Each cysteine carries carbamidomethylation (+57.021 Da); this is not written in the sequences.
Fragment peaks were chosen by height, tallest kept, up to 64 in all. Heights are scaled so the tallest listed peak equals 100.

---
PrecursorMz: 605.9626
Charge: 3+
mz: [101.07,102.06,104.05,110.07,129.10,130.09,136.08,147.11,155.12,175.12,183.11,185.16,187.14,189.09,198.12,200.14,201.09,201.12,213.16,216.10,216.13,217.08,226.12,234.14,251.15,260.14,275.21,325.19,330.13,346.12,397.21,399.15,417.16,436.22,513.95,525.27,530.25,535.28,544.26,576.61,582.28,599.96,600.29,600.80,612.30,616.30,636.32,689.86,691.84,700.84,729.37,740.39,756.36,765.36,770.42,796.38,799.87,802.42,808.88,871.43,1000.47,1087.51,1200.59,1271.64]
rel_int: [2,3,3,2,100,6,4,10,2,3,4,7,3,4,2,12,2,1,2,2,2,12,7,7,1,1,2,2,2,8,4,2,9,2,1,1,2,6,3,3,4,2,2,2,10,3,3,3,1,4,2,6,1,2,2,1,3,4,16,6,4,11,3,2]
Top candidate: AKSEEALSEMKSQYSK 99%
Modified residues: none; Error: -3.3 ppm; Intensity explained: 84%; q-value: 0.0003; Protein match: Ankycorbin (Rai14, Q9EP71); Position in protein: 692-707; Organism: Mus musculus; Observed mass: 1814.866 Da; Order not fixed by the main ion series: none
Peak annotations: 129.10 y1-H2O+ | 808.88 y14++ | 200.14 b2+ | 217.08 int. SE | 1087.51 y9+ | 612.30 y5+ | 147.11 y1+ | 417.16 int. SEEA | 346.12 int. SEE | 234.14 y2+ | 740.39 y6+ | 871.43 y7+ | 130.09 y1-NH3+ | 582.28 y15+++ | 189.09 int. SE-CO | 397.21 y3+ | 700.84 y12++ | 1000.47 y8+ | 136.08 imm Y | 183.11 b2-NH3+ | 1200.59 y10+ | 616.30 b6+ | 102.06 imm E | 636.32 y11++ | 544.26 y9++ | 104.05 imm M | 799.87 y14-H2O++ | 600.80 y10++ | 201.09 int. EA | 216.13 y2-H2O+ | 765.36 y13++ | 600.29 p-NH3+++ | 436.22 y7++ | 216.10 int. SQ | 1271.64 y11+ | 729.37 b7+ | 101.07 imm Q | 599.96 p-H2O+++ | 330.13 int. EEA | 525.27 y4+ | 756.36 y13-H2O++ | 691.84 y12-H2O++ | 260.14 int. MK | 201.12 int. LS

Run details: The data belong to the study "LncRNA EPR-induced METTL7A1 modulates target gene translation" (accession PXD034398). The sample was taken from Mus musculus. The study examines how the lncRNA EPR induces Mettl7a1 in mouse mammary gland cells and what METTL7A1 does in the cytoplasm. Mass spectrometry identified proteins co-purifying with FLAG-tagged METTL7A1 in NMuMG cells compared with mock cells, pointing to translation initiation factors and RNA-binding proteins. The peptides come from proteins digested with trypsin. The instrument was Q Exactive.